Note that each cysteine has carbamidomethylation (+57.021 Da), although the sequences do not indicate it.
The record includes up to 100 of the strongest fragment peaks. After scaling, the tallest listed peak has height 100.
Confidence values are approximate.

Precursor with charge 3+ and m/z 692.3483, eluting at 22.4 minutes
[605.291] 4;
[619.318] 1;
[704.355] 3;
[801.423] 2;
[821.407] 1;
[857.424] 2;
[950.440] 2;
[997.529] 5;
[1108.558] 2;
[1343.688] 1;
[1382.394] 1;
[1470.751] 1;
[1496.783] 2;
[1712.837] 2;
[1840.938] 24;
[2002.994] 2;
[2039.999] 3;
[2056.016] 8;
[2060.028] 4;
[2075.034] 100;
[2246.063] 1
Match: AYKSELEEQLT(-18.01)PVAEETR, 85%
PTMs: dehydration on T11
Formula: C90H143N23O33
Theoretical neutral mass: 2074.0219 Da
Precursor mass error: +0.6 ppm
Intensity explained: 87%
Cleavages seen: 9 of 17
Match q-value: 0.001
Protein: Apolipoprotein E (APOE, P02649)
Location: 91-108
Species: Homo sapiens
Residues whose order the peaks leave open: A1-Y2, S4-E5, L6-E7, L10-T11, A14-R18
Annotated peaks:
m/z 605.29: y5
m/z 704.36: y6
m/z 801.42: y7
m/z 997.53: y9
m/z 1496.78: y13
m/z 1712.84: y15
m/z 1840.94: y16
m/z 821.41: b7
m/z 950.44: b8
m/z 1470.75: b13
m/z 1108.56: y10-NH3
m/z 619.32: y11-NH3++
m/z 2075.03: parent

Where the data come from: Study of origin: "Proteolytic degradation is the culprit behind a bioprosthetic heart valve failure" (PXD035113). Sample organism: Homo sapiens. The proteins underwent trypsin digestion. Acquisition was done on maXis.